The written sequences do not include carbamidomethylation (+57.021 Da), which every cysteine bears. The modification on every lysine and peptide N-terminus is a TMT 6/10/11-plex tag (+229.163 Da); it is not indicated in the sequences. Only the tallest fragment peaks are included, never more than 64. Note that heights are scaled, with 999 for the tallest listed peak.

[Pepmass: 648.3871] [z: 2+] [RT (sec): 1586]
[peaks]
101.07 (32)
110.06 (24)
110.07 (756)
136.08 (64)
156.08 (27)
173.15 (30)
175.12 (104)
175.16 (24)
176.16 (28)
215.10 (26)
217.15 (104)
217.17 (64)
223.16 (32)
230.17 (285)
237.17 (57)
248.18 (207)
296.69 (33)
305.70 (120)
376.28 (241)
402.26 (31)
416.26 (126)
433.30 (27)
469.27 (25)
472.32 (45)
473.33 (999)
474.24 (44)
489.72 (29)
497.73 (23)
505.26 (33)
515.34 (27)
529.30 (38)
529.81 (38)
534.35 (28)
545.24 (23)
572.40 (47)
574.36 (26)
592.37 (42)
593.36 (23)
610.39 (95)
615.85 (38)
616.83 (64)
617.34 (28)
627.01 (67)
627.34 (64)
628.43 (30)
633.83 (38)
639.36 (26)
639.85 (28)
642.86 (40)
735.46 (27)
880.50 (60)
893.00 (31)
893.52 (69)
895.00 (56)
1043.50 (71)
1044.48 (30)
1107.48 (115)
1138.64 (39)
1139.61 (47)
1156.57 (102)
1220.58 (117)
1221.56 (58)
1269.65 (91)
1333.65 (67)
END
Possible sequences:
* TALIHDGLAR (tentative, 50%)
* TAIIHDGLAR (tentative, 50%)
Observed mass: 1294.760 Da
Ion assignments (top candidate): y1 = 175.12; y4 = 416.26; b2 = 402.26; b3 = 515.34; b4 = 628.43; b6 = 880.50; b7^2 = 469.27; Imm-H = 110.07; whole tag = 230.17

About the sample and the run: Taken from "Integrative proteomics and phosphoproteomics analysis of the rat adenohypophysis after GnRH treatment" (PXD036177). The sample under study is from Rattus norvegicus. Recorded for this sample: material: adenohypophysis; multiplexed conditions: negative control and GnRH (gonadorelin) treated. Enzymatic digestion was performed using trypsin. Instrument: Q Exactive HF (fragmentation by HCD).